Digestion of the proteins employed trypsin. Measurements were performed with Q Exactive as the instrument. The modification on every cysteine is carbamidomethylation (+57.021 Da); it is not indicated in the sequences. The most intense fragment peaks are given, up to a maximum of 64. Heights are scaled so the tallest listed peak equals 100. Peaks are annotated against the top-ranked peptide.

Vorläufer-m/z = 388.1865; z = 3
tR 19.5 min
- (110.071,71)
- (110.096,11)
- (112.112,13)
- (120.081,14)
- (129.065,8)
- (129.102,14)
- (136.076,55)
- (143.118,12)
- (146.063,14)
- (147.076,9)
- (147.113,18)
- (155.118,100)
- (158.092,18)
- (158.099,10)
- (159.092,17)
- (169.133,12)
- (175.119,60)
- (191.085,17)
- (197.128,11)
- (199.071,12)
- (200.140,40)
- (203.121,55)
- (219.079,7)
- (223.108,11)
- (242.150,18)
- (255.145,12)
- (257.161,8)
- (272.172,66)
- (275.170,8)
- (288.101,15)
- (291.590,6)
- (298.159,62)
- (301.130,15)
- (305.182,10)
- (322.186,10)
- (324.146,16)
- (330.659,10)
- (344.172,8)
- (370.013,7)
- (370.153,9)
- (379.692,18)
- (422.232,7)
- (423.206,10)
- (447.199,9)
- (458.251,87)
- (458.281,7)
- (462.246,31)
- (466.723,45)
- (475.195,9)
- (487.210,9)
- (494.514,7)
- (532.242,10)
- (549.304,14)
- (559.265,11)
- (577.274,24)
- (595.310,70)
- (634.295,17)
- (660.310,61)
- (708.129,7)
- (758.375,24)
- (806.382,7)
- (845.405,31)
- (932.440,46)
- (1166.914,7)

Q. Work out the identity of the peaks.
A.
y1 175.119
y2 272.172
y3 458.251
y4 595.310
y4^2 298.159
y5 758.375
y5^2 379.692
y6 845.405
y6^2 423.206
y7 932.440
y7^2 466.723
y8^2 532.242
y1-NH3 158.092
y2-NH3 255.145
a2 203.121
internal-MS-CO 191.085
internal-MS 219.079
internal-YH 301.130
internal-HW 324.146
internal-SSYH 475.195
internal-YHW 487.210
Imm-H 110.071
Imm-Y 136.076
Imm-W 159.092

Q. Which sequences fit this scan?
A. VMSSYHWPR - secure

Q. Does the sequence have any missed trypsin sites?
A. No missed cleavages.

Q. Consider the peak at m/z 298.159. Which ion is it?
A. That peak, m/z 298.159, is y4^2: the last 4 residues (HWPR), charge 2+.